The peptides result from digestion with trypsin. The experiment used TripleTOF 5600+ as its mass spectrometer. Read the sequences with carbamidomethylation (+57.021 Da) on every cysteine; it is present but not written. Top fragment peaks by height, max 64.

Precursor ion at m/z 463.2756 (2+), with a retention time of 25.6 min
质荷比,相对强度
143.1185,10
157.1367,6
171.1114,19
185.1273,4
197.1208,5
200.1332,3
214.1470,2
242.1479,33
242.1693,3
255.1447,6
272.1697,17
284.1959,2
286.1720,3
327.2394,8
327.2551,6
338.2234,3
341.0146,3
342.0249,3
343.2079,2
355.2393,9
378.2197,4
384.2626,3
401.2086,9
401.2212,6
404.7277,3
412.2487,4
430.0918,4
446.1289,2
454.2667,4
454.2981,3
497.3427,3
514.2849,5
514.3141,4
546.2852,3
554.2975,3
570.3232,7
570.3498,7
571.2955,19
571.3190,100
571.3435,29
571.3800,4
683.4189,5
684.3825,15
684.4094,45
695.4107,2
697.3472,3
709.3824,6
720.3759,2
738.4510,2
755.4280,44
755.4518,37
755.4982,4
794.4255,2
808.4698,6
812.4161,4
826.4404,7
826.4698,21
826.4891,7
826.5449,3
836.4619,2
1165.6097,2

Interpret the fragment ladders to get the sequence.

At charge 2+, a precursor m/z of 463.2756 gives a neutral mass of 924.537 Da.

y series, read from the C-terminus, starting from water plus a proton (19.018):
y2 272.1697: +253.1519 = perhaps P + R (order unknown)
y3 401.2086: +129.0389 = E
y4 514.2849: +113.0763 = L/I
y5 571.3190: +57.0341 = G
y6 684.4094: +113.0904 = L/I
y7 755.4518: +71.0424 = A
y8 826.4698: +71.0180 = A
Step from the final y ion to the whole peptide (MH+): 99.07 = V

b ladder, starting at 1.007 for a proton, read from the N-terminus:
b2 171.1114: +170.1041 = perhaps A + V, or G + L/I (order unknown)
b3 242.1479: +71.0365 = A
b4 355.2393: +113.0914 = L/I
b5 412.2487: +57.0094 = G

Partial sequence: VAALGLE[253.1519]. L = Leu or Ile.

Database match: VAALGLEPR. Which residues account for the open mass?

PR accounts for the 253.1519 gap (calc. 253.154).
Whole peptide: calculated 924.539 Da, measured 924.537.

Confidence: 99%
Peak labels: a2 = 143.12; b2 = 171.11; AL internal = 185.13; b3 = 242.15; y2-NH3 = 255.14; y2 = 272.17; LGL internal = 284.20; b4 = 355.24; y7^2 = 378.22; y3 = 401.21; y8-H2O^2 = 404.73; b5 = 412.25; precursor-H2O^2 = 454.27; y4 = 514.28; y5-NH3 = 554.30; y5 = 571.32; y6 = 684.41; y7 = 755.45; y8-H2O = 808.47; y8 = 826.47